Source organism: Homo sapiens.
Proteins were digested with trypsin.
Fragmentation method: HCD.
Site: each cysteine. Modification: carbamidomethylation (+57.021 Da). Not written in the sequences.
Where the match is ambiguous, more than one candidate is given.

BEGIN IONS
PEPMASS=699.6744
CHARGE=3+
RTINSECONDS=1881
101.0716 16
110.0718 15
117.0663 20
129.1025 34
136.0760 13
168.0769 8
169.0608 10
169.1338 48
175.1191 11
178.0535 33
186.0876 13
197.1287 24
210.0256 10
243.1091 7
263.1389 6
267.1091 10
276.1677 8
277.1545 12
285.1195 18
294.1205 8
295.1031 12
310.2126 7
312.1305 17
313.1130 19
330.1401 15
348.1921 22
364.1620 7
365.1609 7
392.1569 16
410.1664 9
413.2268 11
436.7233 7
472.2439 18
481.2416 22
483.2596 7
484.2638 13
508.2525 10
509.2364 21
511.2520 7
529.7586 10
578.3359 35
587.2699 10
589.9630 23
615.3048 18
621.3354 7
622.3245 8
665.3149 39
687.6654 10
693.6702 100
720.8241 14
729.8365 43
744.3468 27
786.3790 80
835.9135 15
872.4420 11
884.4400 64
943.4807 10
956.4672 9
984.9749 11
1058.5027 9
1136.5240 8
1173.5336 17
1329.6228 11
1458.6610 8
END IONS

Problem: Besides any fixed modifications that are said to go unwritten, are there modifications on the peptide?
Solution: Nope.

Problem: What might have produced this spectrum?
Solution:
  QGGSPVIEGVDDAKEMAHTR - 99%

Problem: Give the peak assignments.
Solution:
- a1, 101.0716
- H immonium, 110.0718
- b2-H2O, 168.0769
- b2-NH3, 169.0608
- internal PV-CO, 169.1338
- y1, 175.1191
- b2, 186.0876
- internal PV, 197.1287
- b3, 243.1091
- y2, 276.1677
- internal PVI, 310.2126
- b4-H2O, 312.1305
- b4-NH3, 313.1130
- b4, 330.1401
- y6-NH3^2+, 364.1620
- b5-NH3, 410.1664
- y3, 413.2268
- y7^2+, 436.7233
- y8^2+, 472.2439
- y4, 484.2638
- b6-H2O, 508.2525
- b6-NH3, 509.2364
- y9^2+, 529.7586
- y10^2+, 587.2699
- y5, 615.3048
- b7-H2O, 621.3354
- b7-NH3, 622.3245
- y12^2+, 665.3149
- p-H2O^3+, 693.6702
- y13^2+, 729.8365
- y6, 744.3468
- y14^2+, 786.3790
- y15^2+, 835.9135
- y7, 872.4420
- y16^2+, 884.4400
- y8, 943.4807
- y18^2+, 956.4672
- y19^2+, 984.9749
- y9, 1058.5027
- b12-H2O, 1136.5240
- y10, 1173.5336
- y12, 1329.6228
- y13, 1458.6610

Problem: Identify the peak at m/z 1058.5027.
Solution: m/z 1058.5027, ion y9, the last 9 residues (DAKEMAHTR), charge 1+.

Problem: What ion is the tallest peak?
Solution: The peak at m/z 693.6702 is p-H2O^3+: the whole peptide after loss of water.